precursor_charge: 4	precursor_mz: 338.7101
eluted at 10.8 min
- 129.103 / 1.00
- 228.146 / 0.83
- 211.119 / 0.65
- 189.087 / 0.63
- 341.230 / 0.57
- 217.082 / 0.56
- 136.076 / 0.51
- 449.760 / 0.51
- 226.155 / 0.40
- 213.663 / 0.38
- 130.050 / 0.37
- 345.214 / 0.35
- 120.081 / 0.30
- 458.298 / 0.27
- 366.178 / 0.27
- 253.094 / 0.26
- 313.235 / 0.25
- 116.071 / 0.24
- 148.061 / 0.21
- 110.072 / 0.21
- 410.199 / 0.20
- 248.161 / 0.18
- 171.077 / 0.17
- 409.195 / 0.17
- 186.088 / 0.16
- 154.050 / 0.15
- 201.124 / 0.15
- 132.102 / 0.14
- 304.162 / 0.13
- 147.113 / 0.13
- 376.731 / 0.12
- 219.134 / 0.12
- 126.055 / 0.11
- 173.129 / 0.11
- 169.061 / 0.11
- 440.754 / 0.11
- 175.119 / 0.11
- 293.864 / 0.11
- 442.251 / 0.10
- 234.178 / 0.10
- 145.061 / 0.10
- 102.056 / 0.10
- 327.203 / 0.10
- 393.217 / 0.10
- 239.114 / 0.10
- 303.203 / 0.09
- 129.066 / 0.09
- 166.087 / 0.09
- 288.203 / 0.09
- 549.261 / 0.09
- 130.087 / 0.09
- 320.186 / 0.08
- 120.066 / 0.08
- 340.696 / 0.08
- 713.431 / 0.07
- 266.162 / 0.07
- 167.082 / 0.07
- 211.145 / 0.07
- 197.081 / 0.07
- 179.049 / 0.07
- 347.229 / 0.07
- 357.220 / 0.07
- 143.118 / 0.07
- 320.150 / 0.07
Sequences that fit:
1) ARILGQTHKKSL, 99%
Chemical formula: C59H106N20O16
Monoisotopic mass: 1350.8096 Da
Precursor error: +1.3 ppm
Bonds covered: 7 of 11
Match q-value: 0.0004
Protein match: Glucose-6-phosphatase catalytic subunit 1 (G6pc1, P35576)
Precursor neutral mass: 1350.811 Da
Fragment assignments:
- 129.103 / 1.00 "none"
- 228.146 / 0.83 "b2"
- 211.119 / 0.65 "b2-NH3"
- 189.087 / 0.63 "none"
- 341.230 / 0.57 "b3"
- 217.082 / 0.56 "none"
- 136.076 / 0.51 "none"
- 449.760 / 0.51 "y8++"
- 226.155 / 0.40 "none"
- 213.663 / 0.38 "none"
- 130.050 / 0.37 "none"
- 345.214 / 0.35 "none"
- 120.081 / 0.30 "none"
- 458.298 / 0.27 "y4-NH3"
- 366.178 / 0.27 "none"
- 253.094 / 0.26 "none"
- 313.235 / 0.25 "a3"
- 116.071 / 0.24 "none"
- 148.061 / 0.21 "none"
- 110.072 / 0.21 "imm H"
- 410.199 / 0.20 "none"
- 248.161 / 0.18 "none"
- 171.077 / 0.17 "none"
- 409.195 / 0.17 "none"
- 186.088 / 0.16 "none"
- 154.050 / 0.15 "none"
- 201.124 / 0.15 "y2-H2O"
- 132.102 / 0.14 "y1"
- 304.162 / 0.13 "none"
- 147.113 / 0.13 "none"
- 376.731 / 0.12 "none"
- 219.134 / 0.12 "y2"
- 126.055 / 0.11 "none"
- 173.129 / 0.11 "none"
- 169.061 / 0.11 "none"
- 440.754 / 0.11 "y8-H2O++"
- 175.119 / 0.11 "none"
- 293.864 / 0.11 "none"
- 442.251 / 0.10 "none"
- 234.178 / 0.10 "none"
- 145.061 / 0.10 "none"
- 102.056 / 0.10 "none"
- 327.203 / 0.10 "none"
- 393.217 / 0.10 "none"
- 239.114 / 0.10 "none"
- 303.203 / 0.09 "none"
- 129.066 / 0.09 "none"
- 166.087 / 0.09 "none"
- 288.203 / 0.09 "none"
- 549.261 / 0.09 "none"
- 130.087 / 0.09 "none"
- 320.186 / 0.08 "none"
- 120.066 / 0.08 "none"
- 340.696 / 0.08 "none"
- 713.431 / 0.07 "y6"
- 266.162 / 0.07 "none"
- 167.082 / 0.07 "none"
- 211.145 / 0.07 "none"
- 197.081 / 0.07 "none"
- 179.049 / 0.07 "none"
- 347.229 / 0.07 "y3"
- 357.220 / 0.07 "y6++"
- 143.118 / 0.07 "none"
- 320.150 / 0.07 "none"

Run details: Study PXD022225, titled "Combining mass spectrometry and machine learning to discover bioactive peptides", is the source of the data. Sample origin: Mus musculus. The peptides under study were measured in the absence of a protease digestion step. Ions fragmented via HCD.